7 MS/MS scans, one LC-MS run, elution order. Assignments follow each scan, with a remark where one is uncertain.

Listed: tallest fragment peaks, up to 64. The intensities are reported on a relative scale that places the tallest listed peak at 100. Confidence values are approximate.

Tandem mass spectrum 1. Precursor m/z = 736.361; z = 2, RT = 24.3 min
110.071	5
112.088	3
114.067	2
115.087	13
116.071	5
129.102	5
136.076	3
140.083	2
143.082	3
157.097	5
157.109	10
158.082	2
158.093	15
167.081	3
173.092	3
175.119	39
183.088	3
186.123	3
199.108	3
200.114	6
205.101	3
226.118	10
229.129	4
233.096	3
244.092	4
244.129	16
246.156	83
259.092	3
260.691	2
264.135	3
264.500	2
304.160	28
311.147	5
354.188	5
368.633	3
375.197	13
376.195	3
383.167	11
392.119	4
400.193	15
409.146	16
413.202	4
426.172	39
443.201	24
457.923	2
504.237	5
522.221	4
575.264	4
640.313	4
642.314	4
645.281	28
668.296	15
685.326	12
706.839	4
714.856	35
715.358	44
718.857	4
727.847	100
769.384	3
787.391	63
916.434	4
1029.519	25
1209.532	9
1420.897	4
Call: (+43.01)-RQDLEPSVEEAR (fairly confident, 90%)
Formula: C59H98N20O24
Monoisotopic mass: 1470.7063 Da
Intensity explained: 61%
Bonds covered: 8 of 11
Observed mass: 1470.707 Da
Residues whose order the peaks leave open: Q2-D3, P6-V8
Peak labels: Imm-R-NH3 112.088, y1-H2O 157.109, y1-NH3 158.093, y1 175.119, b1 200.114, y2-NH3 229.129, internal QD 244.092, y2 246.156, internal EE 259.092, b2-NH3 311.147, y3 375.197, internal EPSV 413.202, b3-NH3 426.172, b3 443.201, y4 504.237, b5-NH3 668.296, b5 685.326, p-NH3 2+ 727.847, y7-H2O 769.384, y7 787.391, y8 916.434, y9 1029.519, b10-NH3 1209.532

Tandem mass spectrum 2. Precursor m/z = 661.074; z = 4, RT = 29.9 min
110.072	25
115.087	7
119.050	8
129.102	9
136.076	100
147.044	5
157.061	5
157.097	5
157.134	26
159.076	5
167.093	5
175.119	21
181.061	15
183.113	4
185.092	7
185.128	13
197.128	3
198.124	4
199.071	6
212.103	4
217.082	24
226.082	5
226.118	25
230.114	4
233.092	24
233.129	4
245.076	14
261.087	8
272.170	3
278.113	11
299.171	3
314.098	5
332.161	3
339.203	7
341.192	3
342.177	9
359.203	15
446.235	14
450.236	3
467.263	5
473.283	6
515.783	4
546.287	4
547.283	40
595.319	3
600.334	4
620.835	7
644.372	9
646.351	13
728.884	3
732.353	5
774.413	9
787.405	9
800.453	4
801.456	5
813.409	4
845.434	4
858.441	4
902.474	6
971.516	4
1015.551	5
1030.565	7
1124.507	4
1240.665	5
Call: YNSC(+57.02)RPNMALGHPQLQQVTSPSR (fairly confident, 90%)
Formula: C110H177N37O35S2
Monoisotopic mass: 2640.2649 Da
Intensity explained: 61%
Bonds covered: 10 of 22
Observed mass: 2640.267 Da
Residues whose order the peaks leave open: Y1-N2, S3-H12, P13-Q14, P21-S22
Peak labels: Imm-H 110.072, Imm-Y 136.076, internal SP-CO 157.097, internal AL-CO 157.134, y1 175.119, internal SP 185.092, internal AL 185.128, internal PQ-CO 198.124, internal PN 212.103, internal PQ 226.118, b2-NH3 261.087, b2 278.113, internal PQL 339.203, y3-H2O 341.192, y3-NH3 342.177, y3 359.203, y4 446.235, internal PQLQ 467.263, y5 547.283, internal PQLQQ 595.319, y11 2+ 620.835, y6 646.351, y7 774.413, y8 902.474, y9 1015.551, y11 1240.665

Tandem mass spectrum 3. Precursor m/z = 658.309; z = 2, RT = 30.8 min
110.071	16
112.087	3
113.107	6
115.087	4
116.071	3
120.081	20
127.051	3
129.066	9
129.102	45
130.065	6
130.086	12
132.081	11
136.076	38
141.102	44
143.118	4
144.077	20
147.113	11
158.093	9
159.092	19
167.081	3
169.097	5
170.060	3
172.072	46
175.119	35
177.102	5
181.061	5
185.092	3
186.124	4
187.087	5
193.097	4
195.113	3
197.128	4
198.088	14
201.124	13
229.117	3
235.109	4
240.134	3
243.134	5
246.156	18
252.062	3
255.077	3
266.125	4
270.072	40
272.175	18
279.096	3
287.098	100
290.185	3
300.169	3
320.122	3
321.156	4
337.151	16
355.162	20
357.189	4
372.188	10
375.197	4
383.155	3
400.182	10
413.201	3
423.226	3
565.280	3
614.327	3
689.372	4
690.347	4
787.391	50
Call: (+43.01)-QDLEPSVEEAR (fairly confident, 85%)
Formula: C53H86N16O23
Monoisotopic mass: 1314.6052 Da
Intensity explained: 49%
Bonds covered: 8 of 10
Observed mass: 1314.603 Da
Residues whose order the peaks leave open: S6-E8
Peak labels: Imm-R-NH3 112.087, a1 144.077, y1-NH3 158.093, internal PS-H2O 167.081, b1 172.072, y1 175.119, internal PS 185.092, internal DL-CO 201.124, internal DL 229.117, internal LE 243.134, y2 246.156, b2-NH3 270.072, b2 287.098, y3-H2O 357.189, a3 372.188, y3 375.197, b3-NH3 383.155, b3 400.182, internal EPSV 413.201, y6 690.347, y7 787.391

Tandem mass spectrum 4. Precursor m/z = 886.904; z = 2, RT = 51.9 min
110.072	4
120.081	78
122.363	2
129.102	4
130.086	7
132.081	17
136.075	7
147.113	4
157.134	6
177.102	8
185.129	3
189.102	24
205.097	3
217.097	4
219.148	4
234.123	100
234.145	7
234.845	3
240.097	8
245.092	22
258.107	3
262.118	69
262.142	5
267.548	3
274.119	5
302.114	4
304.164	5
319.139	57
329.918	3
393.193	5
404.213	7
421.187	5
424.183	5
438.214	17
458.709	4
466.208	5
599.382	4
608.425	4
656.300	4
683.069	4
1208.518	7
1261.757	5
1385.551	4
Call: (+57.02)-GFGFVYFQNHDAADK (leaning, 70%)
Observed mass: 1771.793 Da
Peak labels: Imm-H 110.072, Imm-F 120.081, y1-H2O 129.102, y1-NH3 130.086, Imm-Y 136.075, y1 147.113, internal FG-CO 177.102, internal FG 205.097, a2 234.123, internal DAA 258.107, b2 262.118, y2 262.142, internal GFV 304.164, b3 319.139, y4 404.213, a4 438.214, b4 466.208, y6 656.300

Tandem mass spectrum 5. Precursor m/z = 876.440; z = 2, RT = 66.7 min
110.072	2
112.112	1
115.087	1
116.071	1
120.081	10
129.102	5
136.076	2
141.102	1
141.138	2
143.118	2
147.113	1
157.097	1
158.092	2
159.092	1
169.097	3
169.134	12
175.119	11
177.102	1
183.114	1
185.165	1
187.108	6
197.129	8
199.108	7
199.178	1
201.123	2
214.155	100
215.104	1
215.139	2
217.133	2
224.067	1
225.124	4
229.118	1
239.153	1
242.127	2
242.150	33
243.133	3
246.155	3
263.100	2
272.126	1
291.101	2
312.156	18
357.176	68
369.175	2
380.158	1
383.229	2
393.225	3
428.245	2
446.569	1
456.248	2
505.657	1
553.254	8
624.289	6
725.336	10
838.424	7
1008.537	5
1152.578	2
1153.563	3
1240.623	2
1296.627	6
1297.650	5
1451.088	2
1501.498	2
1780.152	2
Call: (+57.02)-ALDVGSGSGILTAC(+57.02)FAR (leaning, 75%)
Observed mass: 1750.865 Da
Peak labels: Imm-F 120.081, internal VG-CO 129.102, internal VG 157.097, y1-NH3 158.092, y1 175.119, internal DV-CO 187.108, internal LT-H2O 197.129, internal LD-CO 201.123, a2 214.155, internal DV 215.104, internal LT 215.139, internal LD 229.118, b2 242.150, y2 246.155, internal DVG 272.126, b3 357.176, y3 393.225, b4 456.248, y4 553.254, y5 624.289, y6 725.336, y7 838.424, y9 1008.537, y11 1152.578, y13 1296.627

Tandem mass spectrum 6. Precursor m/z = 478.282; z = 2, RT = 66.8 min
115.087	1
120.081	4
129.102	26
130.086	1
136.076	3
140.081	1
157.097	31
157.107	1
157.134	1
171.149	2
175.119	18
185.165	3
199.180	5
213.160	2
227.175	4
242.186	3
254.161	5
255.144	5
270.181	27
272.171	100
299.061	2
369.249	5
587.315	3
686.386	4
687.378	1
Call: (+43.01)-LLVVTDPR (fairly confident, 90%)
Formula: C42H74N12O13
Monoisotopic mass: 954.5498 Da
Intensity explained: 90%
Bonds covered: 5 of 7
Observed mass: 954.549 Da
Residues whose order the peaks leave open: V4-D6
Peak labels: a1 129.102, b1 157.097, y1-H2O 157.107, y1 175.119, internal LV-CO 185.165, internal LV 213.160, a2 242.186, y2-H2O 254.161, y2-NH3 255.144, b2 270.181, y2 272.171, b3 369.249, y5 587.315, y6 686.386

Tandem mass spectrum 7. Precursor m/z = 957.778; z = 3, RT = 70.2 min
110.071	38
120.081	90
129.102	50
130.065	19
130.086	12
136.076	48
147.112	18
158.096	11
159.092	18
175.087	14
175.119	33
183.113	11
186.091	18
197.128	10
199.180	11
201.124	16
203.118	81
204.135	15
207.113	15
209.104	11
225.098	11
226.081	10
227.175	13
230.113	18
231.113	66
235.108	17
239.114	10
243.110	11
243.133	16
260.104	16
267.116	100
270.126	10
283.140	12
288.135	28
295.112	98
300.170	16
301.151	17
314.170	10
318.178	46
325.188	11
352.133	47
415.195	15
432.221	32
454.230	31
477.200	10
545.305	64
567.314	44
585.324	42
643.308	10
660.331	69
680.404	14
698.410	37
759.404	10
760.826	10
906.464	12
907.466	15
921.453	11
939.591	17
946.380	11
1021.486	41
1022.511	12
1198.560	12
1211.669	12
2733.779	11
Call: M(+15.99)FGYNGWAHSITQQNVDFVDLNNGK (fairly confident, 90%)
Formula: C127H183N35O40S
Monoisotopic mass: 2870.3082 Da
Intensity explained: 60%
Bonds covered: 10 of 24
Observed mass: 2870.312 Da
Residues whose order the peaks leave open: M1-F2, Y4-D17
Peak labels: Imm-H 110.071, Imm-F 120.081, y1-H2O 129.102, y1-NH3 130.086, Imm-Y 136.076, y1 147.112, Imm-W 159.092, internal SI-H2O 183.113, internal SI 201.124, y2 204.135, internal AH 209.104, internal HS 225.098, internal TQ 230.113, b2-CH4SO 231.113, internal QN 243.110, a2 267.116, b3-CH4SO 288.135, b2 295.112, y3-NH3 301.151, y3 318.178, b3 352.133, y4-NH3 415.195, y4 432.221, internal DFVD 477.200, y5 545.305, y6-NH3 643.308, y6 660.331, y7 759.404, y8 906.464

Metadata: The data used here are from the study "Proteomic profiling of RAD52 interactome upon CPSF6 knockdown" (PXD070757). Sample origin: Homo sapiens. The enzyme used for digestion was trypsin. The mass spectrometer used was Q Exactive, with HCD as the fragmentation method.